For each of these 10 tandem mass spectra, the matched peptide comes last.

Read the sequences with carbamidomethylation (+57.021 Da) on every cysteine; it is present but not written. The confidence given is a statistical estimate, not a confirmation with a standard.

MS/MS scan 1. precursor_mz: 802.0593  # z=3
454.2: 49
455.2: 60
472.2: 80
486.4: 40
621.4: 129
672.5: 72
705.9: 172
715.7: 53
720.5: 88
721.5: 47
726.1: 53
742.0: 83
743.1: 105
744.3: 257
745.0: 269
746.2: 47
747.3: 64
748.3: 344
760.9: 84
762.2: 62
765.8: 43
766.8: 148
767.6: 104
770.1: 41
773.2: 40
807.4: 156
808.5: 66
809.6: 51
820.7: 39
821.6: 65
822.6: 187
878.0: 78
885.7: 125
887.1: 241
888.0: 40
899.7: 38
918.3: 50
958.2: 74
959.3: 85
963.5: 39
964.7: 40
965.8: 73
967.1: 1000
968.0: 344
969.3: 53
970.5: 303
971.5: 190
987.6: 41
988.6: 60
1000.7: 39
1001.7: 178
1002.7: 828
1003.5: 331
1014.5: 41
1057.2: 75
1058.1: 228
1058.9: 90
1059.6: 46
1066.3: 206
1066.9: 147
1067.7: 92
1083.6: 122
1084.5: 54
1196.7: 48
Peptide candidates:
1. SGQQACEGVGSFLLYSVHEGIR[Label:13C(6)15N(4)]: confident
Molecular formula: C97[13C]6H160N26[15N]4O34S | Backbone bonds with an ion: 12 of 21
Fragment matches:
mz,ion
621.4,y5
720.5,y6 +V
807.4,y7 +S
970.5,y8 +Y
1083.6,y9 +L
1196.7,y10 +L
672.5,y11 2+ +F
822.6,y15 2+
887.1,y16 2+ +E
967.1,y17 2+ +C
1002.7,y18 2+ +A
1066.9,y19 2+ +Q
472.2,b5
454.2,b5-H2O
455.2,b5-NH3
744.3,b7-NH3 or y13 2+
721.5,y6 iso1
808.5,y7 iso1
971.5,y8 iso1
1084.5,y9 iso1

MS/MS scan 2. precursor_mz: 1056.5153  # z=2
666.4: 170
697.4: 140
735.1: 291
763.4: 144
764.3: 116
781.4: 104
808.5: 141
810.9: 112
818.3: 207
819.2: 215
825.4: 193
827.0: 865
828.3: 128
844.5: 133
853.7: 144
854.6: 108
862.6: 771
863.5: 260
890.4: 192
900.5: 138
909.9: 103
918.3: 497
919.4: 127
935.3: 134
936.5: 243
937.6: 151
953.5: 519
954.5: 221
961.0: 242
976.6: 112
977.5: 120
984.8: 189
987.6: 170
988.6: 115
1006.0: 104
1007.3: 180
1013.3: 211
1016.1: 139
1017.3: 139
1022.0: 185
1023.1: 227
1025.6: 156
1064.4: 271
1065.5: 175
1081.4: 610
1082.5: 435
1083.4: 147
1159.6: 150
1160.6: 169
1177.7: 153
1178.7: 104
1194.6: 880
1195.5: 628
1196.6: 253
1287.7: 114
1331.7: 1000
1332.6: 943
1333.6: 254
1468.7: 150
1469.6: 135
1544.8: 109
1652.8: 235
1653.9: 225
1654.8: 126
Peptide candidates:
1. TSAEAPSHHLQQQQQQQR[Label:13C(6)15N(4)]: confident
Molecular formula: C79[13C]6H136N28[15N]4O31 | Backbone bonds with an ion: 10 of 17
Fragment matches:
mz,ion
697.4,y5
825.4,y6 +Q
953.5,y7 +Q
1081.4,y8 +Q
1194.6,y9 +L
1331.7,y10 +H
666.4,y10 2+
1468.7,y11 +H
1652.8,y13 +PS
827.0,y13 2+
862.6,y14 2+ +A
1006.0,y17 2+ +SAE
781.4,b8
918.3,b9 +H
1159.6,b11 +LQ
1287.7,b12 +Q
935.3,y7-H2O
763.4,b8-H2O
890.4,a9
919.4,b9 iso1
954.5,y7 iso1
1082.5,y8 iso1
1195.5,y9 iso1
1332.6,y10 iso1
1469.6,y11 iso1
1653.9,y13 iso1

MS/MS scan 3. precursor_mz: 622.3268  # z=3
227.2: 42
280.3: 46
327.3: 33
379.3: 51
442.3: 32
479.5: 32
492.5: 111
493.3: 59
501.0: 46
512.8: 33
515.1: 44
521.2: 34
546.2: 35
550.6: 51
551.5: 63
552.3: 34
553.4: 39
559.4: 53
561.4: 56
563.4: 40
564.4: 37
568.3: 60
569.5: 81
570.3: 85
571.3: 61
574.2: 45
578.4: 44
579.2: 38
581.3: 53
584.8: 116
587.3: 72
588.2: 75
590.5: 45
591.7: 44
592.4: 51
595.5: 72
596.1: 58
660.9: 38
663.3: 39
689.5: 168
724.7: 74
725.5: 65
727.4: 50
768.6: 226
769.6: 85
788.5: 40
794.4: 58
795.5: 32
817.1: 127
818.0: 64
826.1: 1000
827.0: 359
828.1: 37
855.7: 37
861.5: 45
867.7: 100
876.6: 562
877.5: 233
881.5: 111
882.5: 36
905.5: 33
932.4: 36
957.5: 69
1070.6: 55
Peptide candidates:
1. ITDSAGHILYSK[Label:13C(6)15N(2)]EDATK[Label:13C(6)15N(2)]: confident
Molecular formula: C68[13C]12H129N17[15N]4O29 | Backbone bonds with an ion: 11 of 16
Fragment matches:
mz,ion
327.3,y3 +ATK[Label:13C(6)15N(2)]
442.3,y4 +D
794.4,y7 +SK[Label:13C(6)15N(2)]E
957.5,y8 +Y
479.5,y8 2+
1070.6,y9 +L
592.4,y10 2+ +I
660.9,y11 2+ +H
689.5,y12 2+ +G
768.6,y14 2+ +SA
826.1,y15 2+ +D
876.6,y16 2+ +T
584.8,y16 3+
817.1,y15-H2O 2+
867.7,y16-H2O 2+

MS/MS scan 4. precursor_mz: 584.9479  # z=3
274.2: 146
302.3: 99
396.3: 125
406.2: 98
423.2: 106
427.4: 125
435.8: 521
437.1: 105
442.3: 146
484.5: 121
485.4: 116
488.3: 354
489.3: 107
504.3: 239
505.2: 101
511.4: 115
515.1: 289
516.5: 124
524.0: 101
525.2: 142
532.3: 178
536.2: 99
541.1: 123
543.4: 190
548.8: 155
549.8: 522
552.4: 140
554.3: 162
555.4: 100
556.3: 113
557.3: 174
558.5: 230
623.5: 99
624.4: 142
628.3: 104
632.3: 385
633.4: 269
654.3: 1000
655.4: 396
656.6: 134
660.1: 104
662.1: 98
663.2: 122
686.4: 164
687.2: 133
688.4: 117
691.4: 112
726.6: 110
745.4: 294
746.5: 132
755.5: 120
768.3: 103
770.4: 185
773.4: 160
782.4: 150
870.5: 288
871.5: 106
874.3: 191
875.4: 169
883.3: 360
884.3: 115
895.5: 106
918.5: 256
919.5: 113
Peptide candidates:
1. GK[Label:13C(6)15N(2)]SDENEDPSVVGEFK[Label:13C(6)15N(2)]: confident
Molecular formula: C61[13C]12H113N15[15N]4O30 | Backbone bonds with an ion: 8 of 15
Fragment matches:
mz,ion
302.3,y2 +FK[Label:13C(6)15N(2)]
488.3,y4 +GE
686.4,y6 +VV
773.4,y7 +S
870.5,y8 +P
435.8,y8 2+
525.2,b5
768.3,b7 +NE
883.3,b8 +D
442.3,b8 2+
662.1,b13 2+
726.6,b14 2+ +E
489.3,y4 iso1
871.5,y8 iso1
884.3,b8 iso1

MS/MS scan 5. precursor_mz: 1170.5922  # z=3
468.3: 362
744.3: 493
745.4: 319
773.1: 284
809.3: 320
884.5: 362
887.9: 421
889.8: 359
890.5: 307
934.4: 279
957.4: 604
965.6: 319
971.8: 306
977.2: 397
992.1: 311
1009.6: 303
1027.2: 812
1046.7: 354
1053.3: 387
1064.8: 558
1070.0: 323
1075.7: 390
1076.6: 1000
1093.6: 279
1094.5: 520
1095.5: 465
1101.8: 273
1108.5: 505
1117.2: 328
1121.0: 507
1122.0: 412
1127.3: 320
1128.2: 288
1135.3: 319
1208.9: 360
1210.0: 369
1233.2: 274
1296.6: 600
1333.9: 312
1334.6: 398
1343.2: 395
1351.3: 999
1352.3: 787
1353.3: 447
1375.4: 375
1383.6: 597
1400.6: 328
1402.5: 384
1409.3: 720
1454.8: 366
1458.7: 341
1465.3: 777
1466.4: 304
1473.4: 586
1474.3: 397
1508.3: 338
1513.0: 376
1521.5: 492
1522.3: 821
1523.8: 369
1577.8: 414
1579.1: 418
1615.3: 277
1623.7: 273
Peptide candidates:
1. GIDFK[Label:2H(4)]EDGNILGHK[Label:2H(4)]LEYNYNSHNVYIMADK[Label:2H(4)]: fairly confident
Molecular formula: C156H221[2H]12N41O49S | Backbone bonds with an ion: 13 of 29
Fragment matches:
mz,ion
468.3,y4
744.3,y6 +YI
957.4,y8 +NV
1094.5,y9 +H
1458.7,y12 +YNS
1351.3,y23 2+
1473.4,y25 2+ +ED
809.3,b7
1093.6,b10 +GNI
1400.6,b13 +LGH
887.9,b16 2+ +K[Label:2H(4)]LE
1108.5,b19 2+ +YNY
1334.6,b23 2+
1383.6,b24 2+ +V
1465.3,b25 2+ +Y
1522.3,b26 2+ +I
1208.9,y20 2+ or b21 2+

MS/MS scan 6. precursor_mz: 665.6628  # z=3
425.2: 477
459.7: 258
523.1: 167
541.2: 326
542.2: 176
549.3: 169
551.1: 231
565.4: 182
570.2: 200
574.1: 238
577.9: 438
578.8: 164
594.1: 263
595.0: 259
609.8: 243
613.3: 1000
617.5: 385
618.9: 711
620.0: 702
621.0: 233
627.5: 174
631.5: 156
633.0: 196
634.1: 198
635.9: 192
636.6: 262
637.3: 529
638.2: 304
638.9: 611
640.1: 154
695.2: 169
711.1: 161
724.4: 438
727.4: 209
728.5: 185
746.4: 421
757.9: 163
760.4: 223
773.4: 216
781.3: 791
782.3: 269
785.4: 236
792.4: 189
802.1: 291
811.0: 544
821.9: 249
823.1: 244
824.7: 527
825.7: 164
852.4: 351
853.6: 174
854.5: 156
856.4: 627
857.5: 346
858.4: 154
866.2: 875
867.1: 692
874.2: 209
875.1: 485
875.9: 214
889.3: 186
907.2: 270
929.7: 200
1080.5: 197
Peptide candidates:
1. M[Oxidation]VQEAEK[Label:13C(6)15N(2)]YK[Label:13C(6)15N(2)]AEDEVQR[Label:13C(6)15N(4)]: confident
Molecular formula: C64[13C]18H133N15[15N]8O31S | Backbone bonds with an ion: 8 of 15
Fragment matches:
mz,ion
541.2,y4
785.4,y6 +ED
856.4,y7 +A
711.1,y11 2+
746.4,y12 2+ +A
811.0,y13 2+ +E
875.1,y14 2+ +Q
792.4,b13 2+
857.5,y7 iso1

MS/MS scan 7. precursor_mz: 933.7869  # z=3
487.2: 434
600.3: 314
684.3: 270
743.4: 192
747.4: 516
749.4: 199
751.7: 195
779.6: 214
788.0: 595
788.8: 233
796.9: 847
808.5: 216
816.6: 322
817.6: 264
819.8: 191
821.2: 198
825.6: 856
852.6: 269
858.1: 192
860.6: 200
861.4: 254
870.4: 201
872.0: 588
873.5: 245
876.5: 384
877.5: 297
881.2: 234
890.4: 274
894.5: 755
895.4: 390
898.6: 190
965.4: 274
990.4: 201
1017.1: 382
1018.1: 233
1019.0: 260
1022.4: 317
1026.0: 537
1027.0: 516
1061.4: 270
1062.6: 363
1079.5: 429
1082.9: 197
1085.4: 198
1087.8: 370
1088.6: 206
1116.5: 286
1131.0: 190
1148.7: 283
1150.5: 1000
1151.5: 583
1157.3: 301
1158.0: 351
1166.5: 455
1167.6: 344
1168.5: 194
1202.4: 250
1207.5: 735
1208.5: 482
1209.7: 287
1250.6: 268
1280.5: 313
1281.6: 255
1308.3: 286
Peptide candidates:
1. HTGPGILSMANAGPNTNGSQFFICTAK[Label:13C(6)15N(2)]: confident
Molecular formula: C114[13C]6H187N33[15N]2O38S2 | Backbone bonds with an ion: 12 of 26
Fragment matches:
mz,ion
487.2,y4
600.3,y5 +I
747.4,y6 +F
1022.4,y8 +QF
1166.5,y10 +GS
1280.5,y11 +N
796.9,y14 2+ +PNT
825.6,y15 2+ +G
861.4,y16 2+ +A
1019.0,y19 2+ +MAN
1062.6,y20 2+ +S
965.4,b10
1079.5,b11 +N
1150.5,b12 +A
1207.5,b13 +G
1157.3,b23 2+
808.5,b17-H2O 2+
894.5,y7 or b9
1151.5,b12 iso1
1167.6,y10 iso1
1208.5,b13 iso1
1281.6,y11 iso1

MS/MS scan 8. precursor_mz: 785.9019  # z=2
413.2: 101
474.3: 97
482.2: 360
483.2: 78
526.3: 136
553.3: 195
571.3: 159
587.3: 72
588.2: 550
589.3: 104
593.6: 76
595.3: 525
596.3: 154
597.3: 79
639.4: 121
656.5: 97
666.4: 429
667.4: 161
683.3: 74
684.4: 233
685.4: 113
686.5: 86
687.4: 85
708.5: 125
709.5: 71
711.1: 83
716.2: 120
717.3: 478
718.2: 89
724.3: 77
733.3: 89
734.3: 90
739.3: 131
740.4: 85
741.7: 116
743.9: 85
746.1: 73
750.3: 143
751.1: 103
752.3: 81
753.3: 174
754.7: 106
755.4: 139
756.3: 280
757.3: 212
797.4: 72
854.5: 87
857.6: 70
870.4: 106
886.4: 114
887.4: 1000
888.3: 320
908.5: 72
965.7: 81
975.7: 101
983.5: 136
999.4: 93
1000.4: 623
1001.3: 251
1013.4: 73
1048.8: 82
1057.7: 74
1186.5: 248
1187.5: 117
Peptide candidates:
1. ASILWLIGENCER[Label:13C(6)15N(4)]: confident
Molecular formula: C62[13C]6H109N15[15N]4O21S | Backbone bonds with an ion: 8 of 12
Fragment matches:
mz,ion
474.3,y3 +CER[Label:13C(6)15N(4)]
588.2,y4 +N
717.3,y5 +E
887.4,y7 +IG
1000.4,y8 +L
1186.5,y9 +W
750.3,y12 2+ +SIL
571.3,b5
684.4,b6 +L
797.4,b7 +I
854.5,b8 +G
983.5,b9 +E
756.3,y6-H2O
553.3,b5-H2O
666.4,b6-H2O
589.3,y4 iso1
667.4,b6-H2O iso1
685.4,b6 iso1
718.2,y5 iso1
888.3,y7 iso1
1001.3,y8 iso1
1187.5,y9 iso1

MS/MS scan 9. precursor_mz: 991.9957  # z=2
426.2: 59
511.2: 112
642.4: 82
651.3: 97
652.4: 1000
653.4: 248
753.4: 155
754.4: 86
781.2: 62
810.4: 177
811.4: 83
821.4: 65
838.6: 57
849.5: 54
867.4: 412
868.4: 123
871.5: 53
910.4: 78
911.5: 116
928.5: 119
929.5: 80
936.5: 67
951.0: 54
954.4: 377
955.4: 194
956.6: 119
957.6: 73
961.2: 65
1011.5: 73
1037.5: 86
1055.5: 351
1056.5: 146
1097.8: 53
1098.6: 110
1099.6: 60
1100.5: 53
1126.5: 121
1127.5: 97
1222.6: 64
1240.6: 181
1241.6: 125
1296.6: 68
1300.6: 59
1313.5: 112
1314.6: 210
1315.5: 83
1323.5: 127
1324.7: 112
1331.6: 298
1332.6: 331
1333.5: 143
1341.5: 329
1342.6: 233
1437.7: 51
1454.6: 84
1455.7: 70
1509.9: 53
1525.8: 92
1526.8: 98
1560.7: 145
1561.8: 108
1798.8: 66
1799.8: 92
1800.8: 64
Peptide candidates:
1. EAAWAITNATSGGTPEQIR[Label:13C(6)15N(4)]: confident
Molecular formula: C78[13C]6H133N21[15N]4O30 | Backbone bonds with an ion: 13 of 18
Fragment matches:
mz,ion
426.2,y3 +QIR[Label:13C(6)15N(4)]
652.4,y5 +PE
753.4,y6 +T
810.4,y7 +G
867.4,y8 +G
954.4,y9 +S
1055.5,y10 +T
1126.5,y11 +A
1240.6,y12 +N
1341.5,y13 +T
1454.6,y14 +I
1525.8,y15 +A
642.4,b6
928.5,b9 +TNA
1331.6,b14
1798.8,b18
849.5,y8-H2O
936.5,y9-H2O
1037.5,y10-H2O
1222.6,y12-H2O
1323.5,y13-H2O
1437.7,y14-NH3
511.2,b5-H2O
910.4,b9-H2O
911.5,b9-NH3
1011.5,b10-H2O
1098.6,b11-H2O
1313.5,b14-H2O
1314.6,b14-NH3
653.4,y5 iso1
754.4,y6 iso1
811.4,y7 iso1
868.4,y8 iso1
929.5,b9 iso1
955.4,y9 iso1
1056.5,y10 iso1
1127.5,y11 iso1
1241.6,y12 iso1
1315.5,b14-NH3 iso1
1324.7,y13-H2O iso1
1342.6,y13 iso1
1455.7,y14 iso1
1526.8,y15 iso1

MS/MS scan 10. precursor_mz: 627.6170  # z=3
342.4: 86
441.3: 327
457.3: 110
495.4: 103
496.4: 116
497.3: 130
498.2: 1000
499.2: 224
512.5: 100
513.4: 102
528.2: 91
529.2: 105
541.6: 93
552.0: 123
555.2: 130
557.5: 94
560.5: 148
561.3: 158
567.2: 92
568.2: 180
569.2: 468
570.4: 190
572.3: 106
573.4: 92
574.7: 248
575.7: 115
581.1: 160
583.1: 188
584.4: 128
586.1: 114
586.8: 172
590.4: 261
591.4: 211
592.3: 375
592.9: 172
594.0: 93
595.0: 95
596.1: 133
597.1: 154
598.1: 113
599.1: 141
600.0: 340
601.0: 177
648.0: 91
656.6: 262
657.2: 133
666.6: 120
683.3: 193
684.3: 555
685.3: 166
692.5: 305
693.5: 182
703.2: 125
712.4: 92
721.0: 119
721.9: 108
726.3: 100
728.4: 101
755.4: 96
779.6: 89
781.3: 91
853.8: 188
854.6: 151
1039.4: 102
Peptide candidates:
1. SSSYFK[Label:13C(6)15N(2)]DSESADAGGAQR[Label:13C(6)15N(4)]: confident
Molecular formula: C64[13C]12H115N17[15N]6O32 | Backbone bonds with an ion: 7 of 17
Fragment matches:
mz,ion
441.3,y4
498.2,y5 +G
569.2,y6 +A
684.3,y7 +D
755.4,y8 +A
572.3,b5
1039.4,b9
692.5,b13 2+
721.0,b14 2+ +G
499.2,y5 iso1
570.4,y6 iso1
685.3,y7 iso1

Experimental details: Sample organism: Homo sapiens. Experimental condition: strain: RPE-1; material: cell lysate; extract: GFP nanotrap immunoprecipitation; silac channels: GFP (light), GFP-SNX3 (medium), GFP-SNX12 (heavy). Enzymatic digestion was performed using trypsin. Which instrument and fragmentation? LTQ Orbitrap Velos and CID. The fragment scans are low resolution (about ±0.5 m/z).